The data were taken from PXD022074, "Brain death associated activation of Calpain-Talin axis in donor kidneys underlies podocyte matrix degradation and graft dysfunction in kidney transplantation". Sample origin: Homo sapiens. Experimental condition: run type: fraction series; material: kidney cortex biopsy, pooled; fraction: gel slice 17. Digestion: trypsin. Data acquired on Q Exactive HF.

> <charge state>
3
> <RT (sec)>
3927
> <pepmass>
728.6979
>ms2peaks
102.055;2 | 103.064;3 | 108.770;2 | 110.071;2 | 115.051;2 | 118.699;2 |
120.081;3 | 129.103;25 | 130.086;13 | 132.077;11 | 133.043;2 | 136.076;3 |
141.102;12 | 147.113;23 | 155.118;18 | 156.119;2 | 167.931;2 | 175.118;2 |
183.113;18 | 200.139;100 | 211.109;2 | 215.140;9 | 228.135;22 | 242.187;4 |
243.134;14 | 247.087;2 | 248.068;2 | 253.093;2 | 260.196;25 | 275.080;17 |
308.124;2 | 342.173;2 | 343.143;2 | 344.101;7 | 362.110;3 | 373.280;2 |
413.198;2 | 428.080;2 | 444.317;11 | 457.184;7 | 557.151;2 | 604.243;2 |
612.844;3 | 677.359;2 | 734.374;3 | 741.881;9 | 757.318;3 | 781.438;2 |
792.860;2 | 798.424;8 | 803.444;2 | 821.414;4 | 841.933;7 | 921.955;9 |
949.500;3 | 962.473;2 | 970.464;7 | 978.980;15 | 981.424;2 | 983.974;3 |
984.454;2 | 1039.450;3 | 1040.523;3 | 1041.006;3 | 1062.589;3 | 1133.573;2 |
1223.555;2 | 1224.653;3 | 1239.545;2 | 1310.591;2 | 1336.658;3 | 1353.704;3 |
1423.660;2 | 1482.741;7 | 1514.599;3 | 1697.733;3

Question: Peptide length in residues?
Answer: Peptide length = 18 residues.

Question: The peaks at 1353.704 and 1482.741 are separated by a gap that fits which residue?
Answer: The interval measures 129.037 and matches glutamate (E), residue mass 129.043.

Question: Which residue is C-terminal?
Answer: K (lysine).

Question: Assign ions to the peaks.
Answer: imm(E) 102.055, imm(F) 120.081, y1-H2O 129.103, y1-NH3 130.086, imm(C(cam)) 133.043, y1 147.113, a2 200.139, b2-NH3 211.109, internal-IE-CO 215.140, b2 228.135, y2-H2O 242.187, internal-IE 243.134, internal-NC[Carbamidomethyl]-CO 247.087, internal-C[Carbamidomethyl]S 248.068, y2 260.196, internal-NC[Carbamidomethyl] 275.080, b3 342.173, internal-NC[Carbamidomethyl]S-H2O 344.101, internal-NC[Carbamidomethyl]S 362.110, y3 373.280, y4 444.317, y10^2 612.844, y11^2 677.359, y12^2 741.881, y13^2 798.424, y14^2 841.933, y15^2 921.955, y16-NH3^2 970.464, y16^2 978.980, y10 1224.653, y11 1353.704, y12 1482.741

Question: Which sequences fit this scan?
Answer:
* NINC[Carbamidomethyl]SIEESFQRFDAILK: firm, 99%

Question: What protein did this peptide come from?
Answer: Hydroxymethylglutaryl-CoA lyase, mitochondrial (HMGCL, P35914), residues 138 to 155.